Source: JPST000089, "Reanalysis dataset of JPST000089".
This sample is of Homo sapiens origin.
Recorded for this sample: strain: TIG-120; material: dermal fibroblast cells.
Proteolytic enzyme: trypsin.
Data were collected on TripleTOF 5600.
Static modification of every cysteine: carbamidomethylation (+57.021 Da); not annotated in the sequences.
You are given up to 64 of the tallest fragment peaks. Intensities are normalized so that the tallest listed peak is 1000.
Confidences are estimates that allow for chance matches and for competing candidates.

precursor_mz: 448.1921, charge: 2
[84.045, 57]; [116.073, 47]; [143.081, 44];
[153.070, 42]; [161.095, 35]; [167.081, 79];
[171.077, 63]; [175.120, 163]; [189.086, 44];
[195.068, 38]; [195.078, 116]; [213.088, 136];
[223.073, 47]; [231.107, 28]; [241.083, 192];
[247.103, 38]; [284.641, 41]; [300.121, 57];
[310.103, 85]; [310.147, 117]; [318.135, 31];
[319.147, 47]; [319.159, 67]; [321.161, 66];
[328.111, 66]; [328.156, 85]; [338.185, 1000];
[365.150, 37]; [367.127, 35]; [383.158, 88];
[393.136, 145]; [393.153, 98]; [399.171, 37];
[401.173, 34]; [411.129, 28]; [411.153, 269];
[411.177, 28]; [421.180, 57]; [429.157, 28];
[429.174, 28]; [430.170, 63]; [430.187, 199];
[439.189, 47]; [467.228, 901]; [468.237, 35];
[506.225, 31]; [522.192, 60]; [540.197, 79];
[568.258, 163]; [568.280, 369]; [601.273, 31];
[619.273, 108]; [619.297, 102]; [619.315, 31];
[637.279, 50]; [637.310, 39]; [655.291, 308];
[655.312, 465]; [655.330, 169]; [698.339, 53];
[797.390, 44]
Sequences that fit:
  [Gln->pyro-Glu]-QESTEYR, 99%
Modifications: cyclisation to pyroglutamate on the N-terminus
Chemical formula: C37H54N10O16
Monoisotopic mass: 894.3719 Da
Precursor error: -2.5 ppm
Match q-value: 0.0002
From protein: Vimentin (VIM, P08670)
Taxon: Homo sapiens
Order not shown by the fragments: Q1-E2
Peak labels: 84.045 = a1 | 175.120 = y1 | 213.088 = a2 | 223.073 = b2-H2O | 241.083 = b2 | 284.641 = y4 2+ | 300.121 = a3 | 310.103 = b3-H2O | 319.147 = y5-H2O 2+ | 321.161 = y2-NH3 | 328.111 = b3 | 328.156 = y5 2+ | 338.185 = y2 | 411.153 = b4-H2O | 429.157 = b4 | 439.189 = precursor-H2O 2+ | 467.228 = y3 | 540.197 = b5-H2O | 568.280 = y4 | 655.312 = y5